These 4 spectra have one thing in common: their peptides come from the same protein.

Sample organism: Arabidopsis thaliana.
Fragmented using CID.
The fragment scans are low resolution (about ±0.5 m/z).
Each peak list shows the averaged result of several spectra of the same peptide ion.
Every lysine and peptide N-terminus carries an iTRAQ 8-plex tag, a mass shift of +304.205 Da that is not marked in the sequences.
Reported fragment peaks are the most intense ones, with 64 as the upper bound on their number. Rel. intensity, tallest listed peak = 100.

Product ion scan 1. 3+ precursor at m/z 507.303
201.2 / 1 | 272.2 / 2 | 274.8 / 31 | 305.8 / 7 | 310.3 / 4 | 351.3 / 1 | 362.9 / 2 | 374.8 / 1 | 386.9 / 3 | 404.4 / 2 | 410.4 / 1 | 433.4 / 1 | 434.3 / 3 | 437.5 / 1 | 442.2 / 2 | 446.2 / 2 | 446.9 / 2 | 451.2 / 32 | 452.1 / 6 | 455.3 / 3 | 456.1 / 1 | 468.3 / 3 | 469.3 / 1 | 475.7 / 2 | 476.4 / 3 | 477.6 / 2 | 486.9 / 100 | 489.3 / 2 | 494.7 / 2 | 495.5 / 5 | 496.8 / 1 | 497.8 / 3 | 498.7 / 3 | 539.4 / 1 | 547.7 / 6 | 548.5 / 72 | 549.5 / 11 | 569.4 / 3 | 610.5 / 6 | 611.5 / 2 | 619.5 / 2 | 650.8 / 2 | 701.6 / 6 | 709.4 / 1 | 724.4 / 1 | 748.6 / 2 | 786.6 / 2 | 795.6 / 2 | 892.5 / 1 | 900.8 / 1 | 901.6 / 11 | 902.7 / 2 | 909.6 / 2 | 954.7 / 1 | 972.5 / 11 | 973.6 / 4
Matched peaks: y2 = 548.5; y2^2 = 274.8; y3 = 619.5; y3^2 = 310.3; b4 = 701.6; b5^2 = 386.9; b6 = 901.6; b7 = 972.5; b7^2 = 486.9; y1 or b6^2 = 451.2; y2 iso1 = 549.5; b6 iso1 = 902.7; b7 iso1 = 973.6
Best match: EAPVAEAPK (confidence 99%)

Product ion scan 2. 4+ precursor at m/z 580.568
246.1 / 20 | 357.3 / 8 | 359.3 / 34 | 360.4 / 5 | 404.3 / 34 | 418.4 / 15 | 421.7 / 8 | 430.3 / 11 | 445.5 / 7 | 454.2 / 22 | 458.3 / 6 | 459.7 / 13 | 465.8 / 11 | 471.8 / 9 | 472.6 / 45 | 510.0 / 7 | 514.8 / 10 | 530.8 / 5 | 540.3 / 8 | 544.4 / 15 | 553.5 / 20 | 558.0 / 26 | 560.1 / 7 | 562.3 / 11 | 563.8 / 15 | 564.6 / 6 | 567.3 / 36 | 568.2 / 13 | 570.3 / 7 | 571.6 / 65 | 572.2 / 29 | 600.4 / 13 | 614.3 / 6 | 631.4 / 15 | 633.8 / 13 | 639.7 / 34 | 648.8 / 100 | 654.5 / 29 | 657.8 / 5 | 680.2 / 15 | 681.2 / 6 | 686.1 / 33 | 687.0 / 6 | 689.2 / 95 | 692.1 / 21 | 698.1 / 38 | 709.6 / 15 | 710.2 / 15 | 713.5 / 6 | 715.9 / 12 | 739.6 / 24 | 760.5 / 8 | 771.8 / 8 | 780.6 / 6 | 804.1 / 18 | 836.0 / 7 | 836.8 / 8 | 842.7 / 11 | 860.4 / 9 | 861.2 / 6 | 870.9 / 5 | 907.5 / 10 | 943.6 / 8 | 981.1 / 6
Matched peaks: y2 = 246.1; y3 = 359.3; y4 = 430.3; y5 = 544.4; y6 = 631.4; y7 = 760.5; y8 = 907.5; y8^2 = 454.2; y13^2 = 689.2; y14^2 = 739.6; y15^2 = 804.1; y16^2 = 860.4; b1 = 404.3; b3 = 600.4; b4 = 713.5; b5 = 842.7; b6 = 943.6; b12^2 = 780.6; b16^2 = 981.1; b11-18^2 = 698.1; b13-18^2 = 836.0; y3 iso1 = 360.4
Best match: VPVLETPEGSVFESNAIAR (confidence 99%)

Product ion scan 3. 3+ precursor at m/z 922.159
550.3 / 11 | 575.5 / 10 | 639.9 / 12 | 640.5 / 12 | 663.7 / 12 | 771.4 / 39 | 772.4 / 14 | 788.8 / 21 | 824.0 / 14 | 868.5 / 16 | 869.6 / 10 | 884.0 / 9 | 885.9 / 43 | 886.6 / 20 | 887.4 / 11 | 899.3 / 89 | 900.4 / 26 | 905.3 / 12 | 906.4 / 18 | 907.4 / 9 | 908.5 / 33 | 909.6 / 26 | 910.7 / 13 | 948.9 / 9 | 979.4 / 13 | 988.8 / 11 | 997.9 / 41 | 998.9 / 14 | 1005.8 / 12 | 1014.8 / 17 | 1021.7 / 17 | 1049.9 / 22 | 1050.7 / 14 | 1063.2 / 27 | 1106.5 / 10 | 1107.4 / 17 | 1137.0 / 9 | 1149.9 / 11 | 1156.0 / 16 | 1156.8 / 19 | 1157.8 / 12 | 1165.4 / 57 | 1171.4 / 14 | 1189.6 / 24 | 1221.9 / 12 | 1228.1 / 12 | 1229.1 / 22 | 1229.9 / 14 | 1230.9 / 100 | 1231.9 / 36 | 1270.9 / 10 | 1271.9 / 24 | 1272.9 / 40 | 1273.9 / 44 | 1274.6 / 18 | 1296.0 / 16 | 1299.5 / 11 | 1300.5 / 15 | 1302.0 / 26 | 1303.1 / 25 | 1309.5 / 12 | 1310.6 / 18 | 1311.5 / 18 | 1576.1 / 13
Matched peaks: y5 = 908.5; y6 = 1021.7; y8 = 1149.9; y8^2 = 575.5; y9^2 = 639.9; y12 = 1576.1; y12^2 = 788.8; y13^2 = 824.0; y15^2 = 948.9; y16^2 = 997.9; y17^2 = 1063.2; y18^2 = 1137.0; y19^2 = 1165.4; b4 = 771.4; b5 = 868.5; b8 = 1189.6; b19^2 = 1296.0; b4 iso1 = 772.4; b5 iso1 = 869.6
Best match: MGFMPYSAPAEEGAISTLKR (confidence 99%)

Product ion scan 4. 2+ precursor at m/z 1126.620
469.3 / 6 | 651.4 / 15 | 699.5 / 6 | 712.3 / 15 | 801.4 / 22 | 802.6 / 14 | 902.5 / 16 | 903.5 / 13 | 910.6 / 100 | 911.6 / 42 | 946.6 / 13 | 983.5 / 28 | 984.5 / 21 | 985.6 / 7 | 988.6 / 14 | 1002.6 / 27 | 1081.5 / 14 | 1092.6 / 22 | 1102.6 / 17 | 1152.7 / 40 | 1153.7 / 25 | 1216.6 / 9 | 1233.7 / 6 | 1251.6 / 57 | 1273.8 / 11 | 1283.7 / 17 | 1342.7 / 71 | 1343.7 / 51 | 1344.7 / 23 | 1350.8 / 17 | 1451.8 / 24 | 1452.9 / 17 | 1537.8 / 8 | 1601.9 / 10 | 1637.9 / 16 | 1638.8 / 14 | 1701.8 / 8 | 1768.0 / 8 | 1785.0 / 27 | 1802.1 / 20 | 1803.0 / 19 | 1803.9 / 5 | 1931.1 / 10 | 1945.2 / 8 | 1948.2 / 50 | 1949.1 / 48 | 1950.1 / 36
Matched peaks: y3 = 699.5; y5 = 910.6; y7 = 1152.7; y8 = 1251.6; y9 = 1350.8; y10 = 1451.8; y11 = 1637.9; y12 = 1785.0; b3 = 801.4; b4 = 902.5; b8 = 1342.7; y8-18 = 1233.7; y12-17 = 1768.0; b5-18 = 983.5; b3 iso1 = 802.6; y5 iso1 = 911.6; b5-18 iso1 = 984.5; y7 iso1 = 1153.7; b8 iso1 = 1343.7; y10 iso1 = 1452.9; y11 iso1 = 1638.8
Best match: YFWTVVNQPNFTK (confidence 99%)

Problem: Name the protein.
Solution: Probable elongation factor 1-gamma 1 (At1g09640, O04487).

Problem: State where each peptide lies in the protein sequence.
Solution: VPVLETPEGSVFESNAIAR (54-72), MGFMPYSAPAEEGAISTLKR (117-136), YFWTVVNQPNFTK (189-201), EAPVAEAPK (234-242).

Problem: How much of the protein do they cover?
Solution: 61 of 414 residues (15%).